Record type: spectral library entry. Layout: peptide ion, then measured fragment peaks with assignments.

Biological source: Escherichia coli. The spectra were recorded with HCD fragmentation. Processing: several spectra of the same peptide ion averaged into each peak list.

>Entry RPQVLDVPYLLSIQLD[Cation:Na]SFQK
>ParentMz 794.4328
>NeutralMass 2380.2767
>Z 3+
# m/z,I,ion
1313.710,108,y11
1200.626,229,y10
1182.658,71,b10 M+1
1181.670,96,b10
1153.679,75,a10
1118.598,73,
1087.541,291,y9
1072.528,76,
1070.530,76,
1068.586,290,b9
1054.554,66,
1040.578,278,a9
1040.067,141,
1000.512,81,y8
980.533,68,b17²⁺
959.443,93,
937.015,187,b16²⁺
887.424,94,y7
808.468,670,b7
709.400,999,b6
692.372,128,b6-NH3
481.288,85,b4
453.264,74,b8²⁺
404.738,64,b7²⁺
355.203,66,b6²⁺
261.124,135,internal-PY
258.145,143,y2-NH3
257.161,86,y2-H2O
233.129,153,internal-PY-CO
213.160,76,internal-VL
175.119,105,
173.129,87,
157.109,68,
147.113,196,y1
136.076,78,Y immonium
130.086,160,y1-NH3
129.102,203,y1-H2O
120.081,265,F immonium
110.071,87,
101.071,109,Q immonium
//
Est. probability: 99%

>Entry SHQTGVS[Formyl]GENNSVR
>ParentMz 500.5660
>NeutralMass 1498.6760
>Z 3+
# m/z,I,ion
890.396,480,y8
775.368,211,y7
730.418,194,
718.347,245,y6
655.333,285,
610.293,333,b6
590.812,403,
589.305,673,y5
582.299,198,a6
572.277,210,y5-NH3
511.225,577,b5
484.203,306,
483.220,522,
475.262,298,y4
473.235,247,
434.244,242,
430.194,478,
412.181,236,
402.160,353,
385.134,403,
384.150,505,
367.124,213,
361.219,309,y3
359.156,270,
353.155,215,b3
345.177,235,
302.134,388,
299.171,303,
290.117,283,
274.103,441,
228.134,999,
225.098,458,b2
203.066,252,
200.103,481,
187.108,197,
175.119,711,y1
161.074,370,
129.102,704,
113.071,511,
110.071,224,H immonium
//
Est. probability: 99%

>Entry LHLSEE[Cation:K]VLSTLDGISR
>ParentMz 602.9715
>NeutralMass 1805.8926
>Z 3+
# m/z,I,ion
855.400,107,
848.448,121,y8
756.869,162,
747.863,158,
747.305,107,b6
742.358,104,
732.854,125,
723.826,124,
700.327,142,
660.372,108,y6
609.787,144,
565.276,111,b10-H2O²⁺
550.936,137,
547.282,236,y5
530.254,166,y5-NH3
432.257,506,y4
374.155,152,b6²⁺
364.237,103,b3
360.155,111,
344.181,109,
288.204,184,
251.151,825,b2
245.126,101,y2-NH3
244.165,115,
243.136,98,
234.124,292,
223.156,505,a2
200.103,127,
187.145,172,
185.129,123,
178.134,198,
175.119,480,y1
166.062,404,
147.113,224,
136.076,293,
130.086,180,
129.103,204,
120.081,368,
110.071,999,H immonium
102.055,118,E immonium
//
Est. probability: 99%